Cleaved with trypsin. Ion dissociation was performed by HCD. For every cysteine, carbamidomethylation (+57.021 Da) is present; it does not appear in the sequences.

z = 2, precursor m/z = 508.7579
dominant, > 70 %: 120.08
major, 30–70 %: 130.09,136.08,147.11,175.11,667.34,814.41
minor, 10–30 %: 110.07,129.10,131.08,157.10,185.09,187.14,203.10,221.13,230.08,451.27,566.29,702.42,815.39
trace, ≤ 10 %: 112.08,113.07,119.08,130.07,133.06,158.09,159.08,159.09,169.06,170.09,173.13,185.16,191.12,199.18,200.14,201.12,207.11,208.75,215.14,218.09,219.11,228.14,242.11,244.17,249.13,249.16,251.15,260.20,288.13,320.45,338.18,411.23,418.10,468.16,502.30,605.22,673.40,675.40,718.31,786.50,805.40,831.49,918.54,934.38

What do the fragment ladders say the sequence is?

The neutral mass calculated from the precursor m/z 508.7579 and charge 2+ is 1015.501 Da.

y series, read from the C-terminus, beginning at water plus a proton (19.018):
y2 338.18: +319.16 = a gap that could be R + Y
y3 451.27: +113.09 = L/I
y4 566.29: +115.02 = D
y5 667.34: +101.05 = T
y6 814.41: +147.07 = F
Going from the last y ion to the whole peptide (MH+): 202.10 = a gap consistent with T + T

Putting the steps together: [202.10 Da]FTDL[319.16 Da]. This is not a full sequence. L stands for leucine or isoleucine, which have the same mass.

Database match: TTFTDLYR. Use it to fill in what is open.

TT accounts for the 202.10 gap (calc. 202.095).
YR accounts for the 319.16 gap (calc. 319.164).
Peptide mass: 1015.497 Da (calculated).

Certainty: firm, 99%
Explained peaks:
* 338.18 = y(2)
* 451.27 = y(3)
* 566.29 = y(4)
* 667.34 = y(5)
* 814.41 = y(6)
* 203.10 = b(2)
* 158.09 = y(1)-NH3
* 185.09 = b(2)-H2O
* 175.11 = a(2)
* 120.08 = F immonium
* 136.08 = Y immonium